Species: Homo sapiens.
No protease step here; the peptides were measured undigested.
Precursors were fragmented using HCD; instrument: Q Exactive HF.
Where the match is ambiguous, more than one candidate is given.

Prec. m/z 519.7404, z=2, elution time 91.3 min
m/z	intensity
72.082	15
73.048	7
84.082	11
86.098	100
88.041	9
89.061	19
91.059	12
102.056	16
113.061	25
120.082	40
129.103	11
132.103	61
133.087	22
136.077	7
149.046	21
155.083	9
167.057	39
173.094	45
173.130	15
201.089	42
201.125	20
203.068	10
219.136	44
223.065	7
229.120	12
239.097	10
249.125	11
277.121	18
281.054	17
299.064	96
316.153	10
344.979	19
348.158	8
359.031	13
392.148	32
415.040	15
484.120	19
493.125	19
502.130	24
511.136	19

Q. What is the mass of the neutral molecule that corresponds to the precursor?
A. Using (m/z − 1.00728) × 2, the mass is 1037.466 Da.

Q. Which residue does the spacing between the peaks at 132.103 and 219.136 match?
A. The residue mass of serine (S) is 87.032, which matches the gap of 87.033.

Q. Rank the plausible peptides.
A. AEFEDLDSL [99%]

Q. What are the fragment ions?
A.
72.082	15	none
73.048	7	none
84.082	11	none
86.098	100	immonium L/I
88.041	9	immonium D
89.061	19	none
91.059	12	none
102.056	16	immonium E
113.061	25	none
120.082	40	immonium F
129.103	11	none
132.103	61	y1
133.087	22	none
136.077	7	none
149.046	21	none
155.083	9	none
167.057	39	none
173.094	45	a2
173.130	15	none
201.089	42	b2
201.125	20	y2-H2O
203.068	10	none
219.136	44	y2
223.065	7	none
229.120	12	none
239.097	10	none
249.125	11	none
277.121	18	none
281.054	17	none
299.064	96	none
316.153	10	y3-H2O
344.979	19	none
348.158	8	b3
359.031	13	none
392.148	32	internal FED
415.040	15	none
484.120	19	none
493.125	19	none
502.130	24	none
511.136	19	none

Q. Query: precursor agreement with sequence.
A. Against the calculated m/z of 519.7349, the error is +10.5 ppm.

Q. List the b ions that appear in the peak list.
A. b2 and b3.

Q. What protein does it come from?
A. Eukaryotic translation initiation factor 4B (EIF4B, P23588), residues 142 to 150.

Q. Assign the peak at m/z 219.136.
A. The peak at m/z 219.136 is assigned to y2, which represents the last 2 residues (SL), charge 1+.